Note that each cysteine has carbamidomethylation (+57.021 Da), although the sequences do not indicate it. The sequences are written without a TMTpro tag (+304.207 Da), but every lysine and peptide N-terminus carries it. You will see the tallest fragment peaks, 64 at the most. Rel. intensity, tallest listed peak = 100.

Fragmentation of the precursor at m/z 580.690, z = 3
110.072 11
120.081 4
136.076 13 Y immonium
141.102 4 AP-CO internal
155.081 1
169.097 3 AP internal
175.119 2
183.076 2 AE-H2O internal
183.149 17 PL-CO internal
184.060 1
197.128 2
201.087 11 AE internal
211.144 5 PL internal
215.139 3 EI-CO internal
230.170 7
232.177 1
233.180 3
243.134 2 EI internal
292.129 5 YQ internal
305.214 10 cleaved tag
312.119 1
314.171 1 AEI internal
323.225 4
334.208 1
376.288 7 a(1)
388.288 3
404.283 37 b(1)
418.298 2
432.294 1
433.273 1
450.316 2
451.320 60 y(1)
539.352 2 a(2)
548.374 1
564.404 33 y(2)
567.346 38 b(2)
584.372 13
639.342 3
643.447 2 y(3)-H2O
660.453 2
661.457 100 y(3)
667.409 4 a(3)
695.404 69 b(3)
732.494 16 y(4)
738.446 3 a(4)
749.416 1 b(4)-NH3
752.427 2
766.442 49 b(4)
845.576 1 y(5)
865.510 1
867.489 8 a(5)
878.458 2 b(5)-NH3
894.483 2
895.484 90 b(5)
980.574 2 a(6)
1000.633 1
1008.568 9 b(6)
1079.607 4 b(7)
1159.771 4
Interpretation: VYQAEIAPLK [confident, 99%]
Mods: only the fixed ones | Formula: C69[13C]14H136N14[15N]4O21 | Calculated monoisotopic mass: 1739.0479 Da | Explained intensity: 88% | Bond coverage: 9 of 9 | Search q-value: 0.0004 | Protein match: Dystrophin-like (LOC103063157, A0A9F2RCJ1) | Neutral mass: 1739.048 Da

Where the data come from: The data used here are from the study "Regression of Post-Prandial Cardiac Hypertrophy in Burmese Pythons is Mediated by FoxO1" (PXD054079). The sample derives from Python bivittatus. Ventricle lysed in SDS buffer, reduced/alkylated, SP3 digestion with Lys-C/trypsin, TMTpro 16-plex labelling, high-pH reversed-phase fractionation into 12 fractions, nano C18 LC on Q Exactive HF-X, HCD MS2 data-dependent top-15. Recorded for this sample: material: heart ventricle tissue; mixed: pooled feeding timepoints (TMT multiplex). The digestion used trypsin. Acquisition was done on Q Exactive HF-X. Fragment m/z values are singly charged equivalents where a charge could be assigned, and as recorded otherwise.